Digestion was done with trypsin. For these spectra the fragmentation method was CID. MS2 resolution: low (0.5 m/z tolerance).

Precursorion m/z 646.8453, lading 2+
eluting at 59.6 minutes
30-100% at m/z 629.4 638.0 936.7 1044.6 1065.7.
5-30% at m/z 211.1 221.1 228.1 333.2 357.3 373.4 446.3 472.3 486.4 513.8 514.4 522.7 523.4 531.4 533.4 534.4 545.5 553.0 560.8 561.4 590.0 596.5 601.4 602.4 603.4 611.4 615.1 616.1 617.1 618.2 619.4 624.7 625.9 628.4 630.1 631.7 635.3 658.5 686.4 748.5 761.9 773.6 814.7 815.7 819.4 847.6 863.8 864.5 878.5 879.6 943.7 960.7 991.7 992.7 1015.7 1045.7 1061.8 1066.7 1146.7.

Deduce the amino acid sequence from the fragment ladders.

Taking the precursor at m/z 646.8453 with its charge of 2+, we get a neutral mass of 1291.676 Da.

y series, C-terminal residue first, counted from water plus a proton (19.018):
y ion 333.2: +314.2 = a gap (could be K/Q + W, in either order)
y ion 446.3: +113.1 = L/I
y ion 545.5: +99.2 = V
y ion 658.5: +113.0 = L/I
y ion 773.6: +115.1 = D
y ion 936.7: +163.1 = Y
y ion 1065.7: +129.0 = E
What is left from the last y ion to MH+: 227.0 = a gap (could be A + R, or K/Q + V, or L/I + N, in either order)

With a proton (1.007) as the starting point, the b ladder from the N-terminus reads:
b ion 357.3: +356.3 = an open gap
b ion 635.3: +278.0 = a gap (could be D + Y, or F + M, or M + M(+15.99), in either order)
b ion 748.5: +113.2 = L/I
b ion 847.6: +99.1 = V
b ion 960.7: +113.1 = L/I
b ion 1061.8: +101.1 = T
From: last b ion; to: whole peptide (MH+ - H2O); difference: 212.9 = a gap (could be G + R, or N + V, in either order)

So far the sequence reads [227.0]EYDLVLT[212.9], with masses in place of the unread parts. I and L are not distinguished.

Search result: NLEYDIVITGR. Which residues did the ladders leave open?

Gap 227.0 -> NL (227.127)
Gap 212.9 -> GR (213.123)
The peptide's calculated mass is 1291.677 Da.

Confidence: 99%
Assignments:
- 333.2: y3 +TGR
- 446.3: y4 +I
- 545.5: y5 +V
- 658.5: y6 +I
- 773.6: y7 +D
- 936.7: y8 +Y
- 1065.7: y9 +E
- 533.4: y9++
- 590.0: y10++ +L
- 357.3: b3 +NLE
- 635.3: b5 +YD
- 748.5: b6 +I
- 847.6: b7 +V
- 960.7: b8 +I
- 1061.8: b9 +T
- 211.1: b2-NH3
- 1044.6: b9-NH3
- 638.0: prec-H2O++
- 1045.7: b9-NH3 isotope
- 1066.7: y9 isotope